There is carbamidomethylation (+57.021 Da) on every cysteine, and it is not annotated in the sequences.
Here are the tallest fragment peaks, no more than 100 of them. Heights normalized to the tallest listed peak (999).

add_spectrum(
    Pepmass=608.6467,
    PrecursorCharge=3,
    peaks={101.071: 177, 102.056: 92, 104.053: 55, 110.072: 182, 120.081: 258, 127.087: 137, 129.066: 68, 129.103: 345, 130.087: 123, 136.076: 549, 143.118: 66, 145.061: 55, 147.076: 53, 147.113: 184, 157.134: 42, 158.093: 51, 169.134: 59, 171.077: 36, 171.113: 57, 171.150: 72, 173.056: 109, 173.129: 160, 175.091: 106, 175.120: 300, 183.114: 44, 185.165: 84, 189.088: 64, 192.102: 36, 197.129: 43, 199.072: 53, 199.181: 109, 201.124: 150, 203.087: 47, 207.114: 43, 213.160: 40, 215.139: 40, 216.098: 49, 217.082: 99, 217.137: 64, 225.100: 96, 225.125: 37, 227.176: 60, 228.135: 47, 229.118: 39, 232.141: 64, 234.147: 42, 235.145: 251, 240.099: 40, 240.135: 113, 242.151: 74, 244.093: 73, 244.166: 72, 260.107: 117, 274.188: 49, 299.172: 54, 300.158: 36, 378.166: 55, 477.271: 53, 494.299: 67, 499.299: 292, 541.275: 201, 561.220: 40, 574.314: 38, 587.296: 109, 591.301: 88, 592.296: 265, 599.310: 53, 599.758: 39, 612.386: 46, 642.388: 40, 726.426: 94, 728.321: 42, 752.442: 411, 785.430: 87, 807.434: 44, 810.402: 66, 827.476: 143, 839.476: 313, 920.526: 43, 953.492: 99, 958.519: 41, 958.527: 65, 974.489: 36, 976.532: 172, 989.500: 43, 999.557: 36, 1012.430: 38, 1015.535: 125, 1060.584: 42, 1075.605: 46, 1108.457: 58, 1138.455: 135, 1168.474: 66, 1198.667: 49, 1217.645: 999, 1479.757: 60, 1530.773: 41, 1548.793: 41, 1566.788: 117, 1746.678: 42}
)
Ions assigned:
mz,ion
175.120,y1
752.442,y7
839.476,y8
976.532,y9
1075.605,y10
1479.757,y14
1566.788,y15
145.061,b2
158.093,y1-NH3
958.519,y9-H2O
240.135,b3-H2O
102.056,imm. E
110.072,imm. H
Top candidate: GSISSTSEVHSPPNVGLR (confidence 90%)
Mods: none
Elemental formula: C76H126N24O28
Error: +0.5 ppm
Matched intensity: 19%
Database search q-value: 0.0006
Source protein: PH-interacting protein (PHIP, Q8WWQ0)
Protein positions: 673-690
Measured neutral mass: 1822.918 Da

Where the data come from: Sample organism: Homo sapiens. The study maps chromatin-bound STAG1 (SA1) interaction partners in HCT116 cells with and without acute auxin-induced RAD21 (cohesin) degradation. SA1 immunoprecipitations from untreated, auxin-treated, control siRNA and SA1 siRNA cells, plus IgG mock pulldowns, were compared by label-free quantification in three biological replicates. Sample conditions: strain: HCT116 RAD21-mAID-mClover OsTIR1; material: chromatin-bound protein immunoprecipitate. Digestion: trypsin. Spectrometer: Q Exactive. Charge deconvolution was applied to those fragments whose charge was readable.